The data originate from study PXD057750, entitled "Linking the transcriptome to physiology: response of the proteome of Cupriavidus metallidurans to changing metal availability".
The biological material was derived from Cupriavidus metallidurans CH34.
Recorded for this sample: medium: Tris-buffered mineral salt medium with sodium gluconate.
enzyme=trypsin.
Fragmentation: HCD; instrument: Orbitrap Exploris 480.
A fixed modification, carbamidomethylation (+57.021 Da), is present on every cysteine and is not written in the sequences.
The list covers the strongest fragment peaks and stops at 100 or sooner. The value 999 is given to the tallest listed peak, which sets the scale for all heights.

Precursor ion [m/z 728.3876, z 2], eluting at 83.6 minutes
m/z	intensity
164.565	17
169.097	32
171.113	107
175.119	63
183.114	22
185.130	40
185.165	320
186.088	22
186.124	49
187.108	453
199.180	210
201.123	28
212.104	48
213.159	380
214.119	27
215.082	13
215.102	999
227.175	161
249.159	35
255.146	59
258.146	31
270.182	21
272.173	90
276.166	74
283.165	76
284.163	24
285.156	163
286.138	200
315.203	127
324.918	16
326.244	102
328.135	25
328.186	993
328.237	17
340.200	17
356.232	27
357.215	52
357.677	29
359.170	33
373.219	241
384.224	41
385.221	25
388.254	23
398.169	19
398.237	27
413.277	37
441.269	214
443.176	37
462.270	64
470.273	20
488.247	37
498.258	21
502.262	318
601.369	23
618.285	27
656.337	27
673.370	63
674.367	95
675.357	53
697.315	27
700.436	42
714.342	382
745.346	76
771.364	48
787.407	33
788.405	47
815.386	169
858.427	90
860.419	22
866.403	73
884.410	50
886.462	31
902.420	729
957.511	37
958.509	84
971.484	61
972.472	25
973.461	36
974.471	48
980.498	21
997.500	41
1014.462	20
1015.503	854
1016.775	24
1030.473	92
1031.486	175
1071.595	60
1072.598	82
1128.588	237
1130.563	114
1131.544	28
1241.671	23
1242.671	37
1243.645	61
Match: DVLIISTPEDTPR - 99%
Modified residues: none
Monoisotopic mass: 1454.7617 Da
Mass error: -0.7 ppm
Intensity explained: 68%
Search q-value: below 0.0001
Source protein: Glucose-1-phosphate thymidylyltransferase (rfbA, Q1LJS0)
Order not shown by the fragments: D1-V2, P8-E9
Peak assignments:
y1: 175.119
internal IS-H2O: 183.114
internal VL-CO: 185.165
a2: 187.108
internal LI-CO: 199.180
internal IS: 201.123
internal VL: 213.159
b2: 215.102
internal LI: 227.175
y2-NH3: 255.146
y2: 272.173
internal STP: 286.138
internal VLI: 326.244
b3: 328.186
y6++: 357.677
y3: 373.219
a4: 413.277
b4: 441.269
internal TPED: 443.176
y4: 488.247
y6-NH3: 697.315
y6: 714.342
y7: 815.386
y8-H2O: 884.410
y8: 902.420
y9-H2O: 997.500
y9: 1015.503
y10: 1128.588
y11: 1241.671